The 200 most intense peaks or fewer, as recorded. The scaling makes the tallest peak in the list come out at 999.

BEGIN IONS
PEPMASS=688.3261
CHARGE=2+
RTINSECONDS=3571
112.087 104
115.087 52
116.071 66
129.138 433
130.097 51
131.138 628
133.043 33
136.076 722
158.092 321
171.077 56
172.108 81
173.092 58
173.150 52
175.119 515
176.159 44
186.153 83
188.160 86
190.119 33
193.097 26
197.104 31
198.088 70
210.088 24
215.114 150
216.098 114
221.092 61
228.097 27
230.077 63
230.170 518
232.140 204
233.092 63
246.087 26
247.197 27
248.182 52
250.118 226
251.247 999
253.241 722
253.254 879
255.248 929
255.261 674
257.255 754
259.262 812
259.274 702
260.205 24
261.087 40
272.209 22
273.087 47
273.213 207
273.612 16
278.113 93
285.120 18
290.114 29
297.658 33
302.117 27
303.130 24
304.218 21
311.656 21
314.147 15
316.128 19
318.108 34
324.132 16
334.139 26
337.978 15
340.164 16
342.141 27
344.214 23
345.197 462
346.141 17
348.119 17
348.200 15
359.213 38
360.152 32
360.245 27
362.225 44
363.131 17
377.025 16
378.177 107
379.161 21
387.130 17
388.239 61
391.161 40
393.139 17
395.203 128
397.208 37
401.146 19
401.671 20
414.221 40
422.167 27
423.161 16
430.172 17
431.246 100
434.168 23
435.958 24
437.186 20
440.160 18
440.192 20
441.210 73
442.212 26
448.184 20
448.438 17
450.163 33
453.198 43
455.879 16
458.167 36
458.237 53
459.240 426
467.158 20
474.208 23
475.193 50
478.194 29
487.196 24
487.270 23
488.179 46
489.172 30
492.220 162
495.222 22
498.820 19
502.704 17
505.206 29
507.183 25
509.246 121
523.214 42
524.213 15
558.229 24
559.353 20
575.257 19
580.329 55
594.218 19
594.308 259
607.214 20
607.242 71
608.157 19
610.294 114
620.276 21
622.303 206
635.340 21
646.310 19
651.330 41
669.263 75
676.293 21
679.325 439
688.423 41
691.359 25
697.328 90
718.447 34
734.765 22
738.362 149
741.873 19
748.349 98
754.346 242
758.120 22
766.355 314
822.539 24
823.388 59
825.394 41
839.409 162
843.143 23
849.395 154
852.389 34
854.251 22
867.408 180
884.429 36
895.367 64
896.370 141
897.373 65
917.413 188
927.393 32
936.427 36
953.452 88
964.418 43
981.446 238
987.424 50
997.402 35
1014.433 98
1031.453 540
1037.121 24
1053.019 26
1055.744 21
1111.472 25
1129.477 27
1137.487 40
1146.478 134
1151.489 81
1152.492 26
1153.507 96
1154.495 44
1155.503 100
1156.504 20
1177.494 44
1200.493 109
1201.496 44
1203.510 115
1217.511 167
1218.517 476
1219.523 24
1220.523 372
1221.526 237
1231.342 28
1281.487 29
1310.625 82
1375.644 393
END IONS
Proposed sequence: (+229.16)-DNYGSTNYGR (99%)
Mods: a TMT 6/10/11-plex tag on the N-terminus; Elemental formula: C55[13C]4H87N16[15N]O21; Precursor mass error: +0.7 ppm; Protein: Epidermal growth factor receptor kinase substrate 8 (MGAL_10B049922, A0A8B6GM96); Protein's organism: Mytilus galloprovincialis; Stretches of unproven order: none
Identified fragments: 175.119 [y1 +R]; 232.140 [y2 +G]; 395.203 [y3 +Y]; 509.246 [y4 +N]; 610.294 [y5 +T]; 697.328 [y6 +S]; 754.346 [y7 +G]; 917.413 [y8 +Y]; 1031.453 [y9 +N]; 345.197 [b1 +(+229.16)-D]; 459.240 [b2 +N]; 622.303 [b3 +Y]; 679.325 [b4 +G]; 766.355 [b5 +S]; 867.408 [b6 +T]; 981.446 [b7 +N]; 158.092 [y1-NH3]; 215.114 [y2-NH3]; 378.177 [y3-NH3]; 492.220 [y4-NH3]; 340.164 [y6-H2O^2]; 1014.433 [y9-NH3]; 748.349 [b5-H2O]; 849.395 [b6-H2O]; 964.418 [b7-NH3]; 431.246 [a2]; 594.308 [a3]; 651.330 [a4]; 738.362 [a5]; 839.409 [a6]; 953.452 [a7]; 1375.644 [prec]; 285.120 [internal-STN-H2O]; 303.130 [internal-STN]; 360.152 [internal-GSTN]; 379.161 [internal-TNY]; 422.167 [internal-NYGS]; 112.087 [imm R-NH3]; 136.076 [imm Y]; 230.170 [tag ion]; 129.138 [reporter ion]; 131.138 [reporter ion]

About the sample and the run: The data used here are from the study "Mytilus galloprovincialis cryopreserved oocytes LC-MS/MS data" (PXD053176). Source species: Mytilus galloprovincialis. Sample details: material: oocytes; multiplexed conditions: seawater control, DMSO 1.5 M, ethylene glycol 1.5 M, each cryoprotectant with flash freezing or monitored slow freezing; fraction: 2. Digested with trypsin. Acquired on LTQ Orbitrap Elite.